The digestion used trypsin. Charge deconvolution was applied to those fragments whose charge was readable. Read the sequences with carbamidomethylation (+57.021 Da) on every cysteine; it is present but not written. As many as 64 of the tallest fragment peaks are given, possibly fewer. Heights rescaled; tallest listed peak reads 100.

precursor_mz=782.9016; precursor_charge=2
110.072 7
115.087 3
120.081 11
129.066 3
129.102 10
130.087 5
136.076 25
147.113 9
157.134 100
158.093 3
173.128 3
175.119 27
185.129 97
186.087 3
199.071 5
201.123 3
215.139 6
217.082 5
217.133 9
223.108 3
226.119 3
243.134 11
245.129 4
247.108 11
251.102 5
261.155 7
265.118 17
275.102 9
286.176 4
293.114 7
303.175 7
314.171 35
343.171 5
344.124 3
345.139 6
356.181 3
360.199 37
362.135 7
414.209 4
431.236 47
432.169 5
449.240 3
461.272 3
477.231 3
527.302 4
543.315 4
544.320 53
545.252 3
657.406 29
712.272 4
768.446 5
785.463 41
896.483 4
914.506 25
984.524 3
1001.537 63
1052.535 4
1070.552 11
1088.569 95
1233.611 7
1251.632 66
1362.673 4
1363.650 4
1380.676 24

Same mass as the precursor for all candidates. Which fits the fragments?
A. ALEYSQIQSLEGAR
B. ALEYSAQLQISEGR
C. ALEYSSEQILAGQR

C, namely ALEYSSEQILAGQR. The matched b and y ions number 9 for A, 8 for B and 15 for C.

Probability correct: 99%
Fragment assignments: 129.066: internal AG, 136.076: imm Y, 157.134: a2, 158.093: y1-NH3, 175.119: y1, 185.129: b2, 186.087: internal GQ, 199.071: internal SE-H2O, 215.139: internal LE-CO, 217.082: internal SE, 223.108: internal YS-CO, 243.134: internal LE, 251.102: internal YS, 265.118: internal EY-CO, 275.102: internal EY-H2O, 286.176: a3, 293.114: internal EY, 303.175: y2, 314.171: b3, 343.171: y3-NH3, 345.139: internal SEQ, 360.199: y3, 414.209: y4-NH3, 431.236: y4, 432.169: internal SSEQ, 449.240: y8-NH3(2+), 477.231: b4, 544.320: y5, 657.406: y6, 785.463: y7, 914.506: y8, 1001.537: y9, 1070.552: y10-H2O, 1088.569: y10, 1251.632: y11, 1362.673: y12-H2O, 1363.650: y12-NH3, 1380.676: y12